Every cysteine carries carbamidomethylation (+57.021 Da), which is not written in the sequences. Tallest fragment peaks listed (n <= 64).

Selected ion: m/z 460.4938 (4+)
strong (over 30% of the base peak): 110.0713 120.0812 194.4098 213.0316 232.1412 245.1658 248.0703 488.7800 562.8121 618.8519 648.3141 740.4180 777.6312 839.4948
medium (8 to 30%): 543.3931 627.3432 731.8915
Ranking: {"SCLNQLFHVLALHMR": "probable, 90%"}
Mods: only the fixed ones; Elemental formula: C81H131N25O20S2; Protein match: E3 ubiquitin-protein ligase UBR3 (Ubr3, Q5U430); Residues: 1482-1496; Taxon: Mus musculus; Measured neutral mass: 1837.946 Da; Residues whose order the peaks leave open: S1-C2, L3-Q5, L6-F7, A11-R15
Fragment annotation: y5 = 627.3432, y6 = 740.4180, y7 = 839.4948, y8²⁺ = 488.7800, y10²⁺ = 618.8519, b2 = 248.0703, imm(H) = 110.0713, imm(F) = 120.0812

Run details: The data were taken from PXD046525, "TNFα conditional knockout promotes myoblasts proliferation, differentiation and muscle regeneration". Biological source: Mus musculus. Recorded for this sample: material: primary myoblasts; genotype: floxed control (Tnf flox); time: 2 days differentiation; extract: cytoplasmic protein fraction. Proteins were proteolysed with trypsin. Instrument = Orbitrap Exploris 480; fragmentation = HCD.